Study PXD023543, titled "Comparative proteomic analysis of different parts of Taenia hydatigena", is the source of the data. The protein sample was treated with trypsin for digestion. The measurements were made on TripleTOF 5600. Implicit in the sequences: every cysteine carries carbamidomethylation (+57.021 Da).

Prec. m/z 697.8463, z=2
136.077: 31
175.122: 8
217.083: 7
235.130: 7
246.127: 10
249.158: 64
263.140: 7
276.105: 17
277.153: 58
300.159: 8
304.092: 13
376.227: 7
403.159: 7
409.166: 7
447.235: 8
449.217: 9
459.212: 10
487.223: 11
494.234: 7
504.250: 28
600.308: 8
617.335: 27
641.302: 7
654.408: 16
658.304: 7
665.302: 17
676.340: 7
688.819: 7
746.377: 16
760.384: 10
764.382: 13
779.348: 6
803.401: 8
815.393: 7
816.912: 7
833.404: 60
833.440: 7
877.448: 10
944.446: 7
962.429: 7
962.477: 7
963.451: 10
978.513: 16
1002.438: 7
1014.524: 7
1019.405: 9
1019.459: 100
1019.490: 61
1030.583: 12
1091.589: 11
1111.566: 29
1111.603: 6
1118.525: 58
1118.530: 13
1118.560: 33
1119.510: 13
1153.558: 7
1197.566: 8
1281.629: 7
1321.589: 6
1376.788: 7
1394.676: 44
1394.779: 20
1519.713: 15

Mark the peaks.
175.122  y1 +R
447.235  y4 +NAS
504.250  y5 +G
617.335  y6 +L
746.377  y7 +E
833.404  y8 +S
1019.490  y10 +GE
1118.530  y11 +V
1281.629  y12 +Y
641.302  y12^2
277.153  b2 +IY
376.227  b3 +V
487.223  y5-17
600.308  y6-17
815.393  y8-18
944.446  y9-18
1002.438  y10-17
249.158  a2
217.083  int. ES
263.140  int. YV
136.077  imm. Y

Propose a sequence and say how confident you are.
IYVGESELGNASR 0.99

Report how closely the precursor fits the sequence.
Taking 697.8492 as the calculated m/z, the error equals -4.1 ppm.

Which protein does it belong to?
Filamin-A (TcWFU_001143, A0ABR4QJZ7, Taenia crassiceps), residues 1912 to 1924 (other genes whose proteins hold it: 1).

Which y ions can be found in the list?
y1, y4, y5, y6, y7, y8, y10, y11 and y12.

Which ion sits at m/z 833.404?
m/z 833.404: y8, the last 8 residues (SELGNASR), charge 1+.